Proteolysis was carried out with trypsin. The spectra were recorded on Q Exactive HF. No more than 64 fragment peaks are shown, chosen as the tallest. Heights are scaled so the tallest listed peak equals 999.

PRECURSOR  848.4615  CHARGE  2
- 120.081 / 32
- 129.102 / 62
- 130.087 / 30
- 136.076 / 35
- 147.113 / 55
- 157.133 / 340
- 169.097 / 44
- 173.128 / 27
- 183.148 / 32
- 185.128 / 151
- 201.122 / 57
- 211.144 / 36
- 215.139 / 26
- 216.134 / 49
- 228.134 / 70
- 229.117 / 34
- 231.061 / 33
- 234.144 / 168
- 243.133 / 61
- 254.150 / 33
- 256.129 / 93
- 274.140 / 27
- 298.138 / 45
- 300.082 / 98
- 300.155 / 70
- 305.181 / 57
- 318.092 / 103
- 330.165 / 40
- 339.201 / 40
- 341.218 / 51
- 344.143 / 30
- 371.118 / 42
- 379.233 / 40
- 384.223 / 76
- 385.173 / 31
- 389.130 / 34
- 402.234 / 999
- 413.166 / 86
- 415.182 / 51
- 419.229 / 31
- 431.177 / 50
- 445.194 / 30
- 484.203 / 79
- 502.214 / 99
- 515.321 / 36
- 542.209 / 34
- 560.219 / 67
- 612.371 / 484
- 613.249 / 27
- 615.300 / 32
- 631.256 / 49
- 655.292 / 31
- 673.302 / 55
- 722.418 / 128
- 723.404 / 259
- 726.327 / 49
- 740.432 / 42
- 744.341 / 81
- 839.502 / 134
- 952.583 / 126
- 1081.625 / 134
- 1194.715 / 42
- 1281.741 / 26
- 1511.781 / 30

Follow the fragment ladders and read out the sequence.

Converting the precursor at m/z 848.4615 (2+) to neutral mass gives 1694.908 Da.

Here is the y series, read from the C-terminus and starting from water plus a proton (19.018):
y1 147.113: +128.095 = K
y2 234.144: +87.031 = S
y3 305.181: +71.037 = A
y4 402.234: +97.053 = P
y5 515.321: +113.087 = L/I
y6 612.371: +97.050 = P
y7 740.432: +128.061 = Q
y8 839.502: +99.070 = V
y9 952.583: +113.081 = L/I
y10 1081.625: +129.042 = E
y11 1194.715: +113.090 = L/I
y12 1281.741: +87.026 = S
y14 1511.781: +230.040 = perhaps D + D
Difference between MH+ and the last y ion: 184.13 = tentatively A + L/I, order unknown

b ladder, starting at 1.007 for a proton, read from the N-terminus:
b2 185.128: +184.121 = tentatively A + L/I, order unknown
b3 300.155: +115.027 = D
b4 415.182: +115.027 = D
b5 502.214: +87.032 = S
b6 615.300: +113.086 = L/I
b7 744.341: +129.041 = E

What the steps support is [gap 184.121]DDSLELVQPLPASK; they leave the rest open. L is written for L/I.

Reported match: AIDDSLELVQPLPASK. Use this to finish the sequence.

184.121 = AI (calculated 184.121)
Peptide mass: 1694.909 Da (calculated).

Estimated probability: 0.99
Explained peaks:
402.234	y4
612.371	y6
157.133	a2
723.404	y7-NH3
234.144	y2
185.128	b2
1081.625	y10
839.502	y8
722.418	y7-H2O
952.583	y9
318.092	internal DDS
502.214	b5
300.082	internal DDS-H2O
256.129	internal PAS
744.341	b7
484.203	b5-H2O
384.223	y4-H2O
228.134	internal VQ
300.155	b3
129.102	y1-H2O
243.133	internal LE
201.122	internal SL
305.181	y3
147.113	y1
415.182	b4
341.218	internal LVQ
431.177	internal IDDS
216.134	y2-H2O
726.327	b7-H2O
169.097	internal PA
740.432	y7
1194.715	y11
330.165	internal SLE
379.233	internal PLPA
339.201	internal QPL
211.144	internal PL
515.321	y5
229.117	internal ID
231.061	internal DD
615.300	b6
183.148	internal PL-CO
130.087	y1-NH3
344.143	internal IDD
1511.781	y14
445.194	internal DSLE
173.128	internal SL-CO
1281.741	y12
215.139	internal LE-CO